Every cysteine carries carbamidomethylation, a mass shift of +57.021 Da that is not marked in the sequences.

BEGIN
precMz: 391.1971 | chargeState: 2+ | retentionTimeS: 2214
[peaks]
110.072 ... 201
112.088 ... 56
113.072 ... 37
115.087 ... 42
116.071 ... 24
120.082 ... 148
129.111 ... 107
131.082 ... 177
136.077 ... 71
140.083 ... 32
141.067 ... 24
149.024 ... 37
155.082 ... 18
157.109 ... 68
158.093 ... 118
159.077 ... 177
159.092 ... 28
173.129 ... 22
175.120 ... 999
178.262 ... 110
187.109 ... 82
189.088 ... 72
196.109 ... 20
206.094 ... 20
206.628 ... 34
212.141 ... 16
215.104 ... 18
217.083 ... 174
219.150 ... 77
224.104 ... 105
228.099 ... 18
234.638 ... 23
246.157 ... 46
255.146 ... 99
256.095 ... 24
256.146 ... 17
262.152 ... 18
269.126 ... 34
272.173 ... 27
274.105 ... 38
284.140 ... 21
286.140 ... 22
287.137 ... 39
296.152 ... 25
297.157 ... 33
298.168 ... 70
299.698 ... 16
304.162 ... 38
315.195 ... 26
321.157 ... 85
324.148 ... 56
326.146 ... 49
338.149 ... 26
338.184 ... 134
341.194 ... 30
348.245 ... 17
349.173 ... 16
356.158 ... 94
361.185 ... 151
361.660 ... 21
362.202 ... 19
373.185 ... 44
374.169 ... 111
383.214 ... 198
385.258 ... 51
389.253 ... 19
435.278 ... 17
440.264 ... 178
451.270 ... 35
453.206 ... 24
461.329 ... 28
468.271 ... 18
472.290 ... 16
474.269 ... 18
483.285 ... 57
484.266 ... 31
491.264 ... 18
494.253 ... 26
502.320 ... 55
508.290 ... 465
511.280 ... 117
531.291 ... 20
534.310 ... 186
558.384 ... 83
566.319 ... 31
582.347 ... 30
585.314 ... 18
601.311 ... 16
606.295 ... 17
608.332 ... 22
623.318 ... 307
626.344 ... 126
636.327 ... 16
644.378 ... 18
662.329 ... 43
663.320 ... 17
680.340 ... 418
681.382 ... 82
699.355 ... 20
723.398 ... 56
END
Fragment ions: [(175.12, "y1 +R"), (338.18, "y2 +Y"), (451.27, "y3 +L"), (508.29, "y4 +G"), (623.32, "y5 +D"), (680.34, "y6 +G"), (159.08, "b2 +TG"), (274.11, "b3 +D"), (157.11, "y1-H2O"), (158.09, "y1-NH3"), (321.16, "y2-NH3"), (491.26, "y4-NH3"), (606.30, "y5-NH3"), (662.33, "y6-H2O"), (663.32, "y6-NH3"), (141.07, "b2-H2O"), (256.10, "b3-H2O"), (131.08, "a2"), (286.14, "internal-DGL"), (112.09, "Imm-R-NH3"), (136.08, "Imm-Y")]
Top candidate: TGDGLYR
Chance of being right: 99%
Also possible: none
Modified residues: none
Calculated mass: 780.3766 Da
Matched intensity: 44%
Bonds covered: 6 of 6
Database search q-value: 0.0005
Source protein: Small-conductance mechanosensitive channel (RHE_CH01401, Q2KAD2)
Position in protein: 157-163
Measured neutral mass: 780.380 Da
Residues the ladder does not order: none

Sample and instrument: In terms of species, the sample is from Rhizobium etli CFN 42. The protease here was trypsin. Precursors were fragmented using HCD; instrument: LTQ.